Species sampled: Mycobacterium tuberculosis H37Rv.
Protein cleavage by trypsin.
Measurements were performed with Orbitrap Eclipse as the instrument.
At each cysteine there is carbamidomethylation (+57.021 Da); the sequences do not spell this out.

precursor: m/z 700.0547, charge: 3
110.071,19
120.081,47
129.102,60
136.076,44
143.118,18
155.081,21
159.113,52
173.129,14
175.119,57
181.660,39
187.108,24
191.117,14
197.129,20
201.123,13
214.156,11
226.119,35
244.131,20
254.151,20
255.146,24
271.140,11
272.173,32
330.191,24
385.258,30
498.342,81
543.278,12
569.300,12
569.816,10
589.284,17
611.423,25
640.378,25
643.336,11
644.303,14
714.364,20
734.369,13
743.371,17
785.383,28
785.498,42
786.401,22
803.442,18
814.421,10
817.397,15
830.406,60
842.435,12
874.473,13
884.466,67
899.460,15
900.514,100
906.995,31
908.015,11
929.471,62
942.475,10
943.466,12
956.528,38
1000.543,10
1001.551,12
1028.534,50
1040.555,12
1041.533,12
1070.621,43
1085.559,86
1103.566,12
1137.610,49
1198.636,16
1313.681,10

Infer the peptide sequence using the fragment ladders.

Given a precursor m/z of 700.0547 and a charge of 3+, the neutral mass equals 2097.142 Da.

y series, reading in from the C-terminus, initial value water plus a proton (19.018):
y1 175.119: +156.101 = R
y2 272.173: +97.054 = P
y3 385.258: +113.085 = L/I
y4 498.342: +113.084 = L/I
y5 611.423: +113.081 = L/I
y7 785.498: +174.075 = possibly S + S
y8 900.514: +115.016 = D
y10 1070.621: +170.107 = a mass that would fit A + V, or G + L/I
From the final y ion to the whole peptide (MH+): 1027.53 = a stretch of undetermined residues

b series, read from the N-terminus, starting from a proton (1.007):
b2 187.108: +186.101 = a mass that would fit S + V
b ion 830.406: +643.298 = a stretch of undetermined residues
b ion 929.471: +99.065 = V
b ion 1028.534: +99.063 = V
b ion 1085.559: +57.025 = G
b ion 1198.636: +113.077 = L/I
b ion 1313.681: +115.045 = D

These singly charged ions give only part of the sequence: [gap 186.101][gap 643.298]VVGLD[gap 174.075]LLLPR. I and L are not distinguished.

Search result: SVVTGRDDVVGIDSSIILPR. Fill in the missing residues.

SV accounts for the 186.101 gap (calc. 186.100).
VTGRDD accounts for the 643.298 gap (calc. 643.293).
SS accounts for the 174.075 gap (calc. 174.064).
Its calculated mass is 2097.143 Da, and the precursor gives 2097.142.

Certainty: secure, 99%
Fragment matches: [(159.11, "a2"), (173.13, "int(VT-CO)"), (175.12, "y1"), (187.11, "b2"), (201.12, "int(VT)"), (255.15, "y2-NH3"), (272.17, "y2"), (385.26, "y3"), (498.34, "y4"), (543.28, "b11^2+"), (611.42, "y5"), (785.50, "y7"), (830.41, "b8"), (900.51, "y8"), (907.00, "y17^2+"), (929.47, "b9"), (956.53, "y18^2+"), (1000.54, "a10"), (1001.55, "a10 13C"), (1028.53, "b10"), (1070.62, "y10"), (1085.56, "b11"), (1198.64, "b12"), (1313.68, "b13")]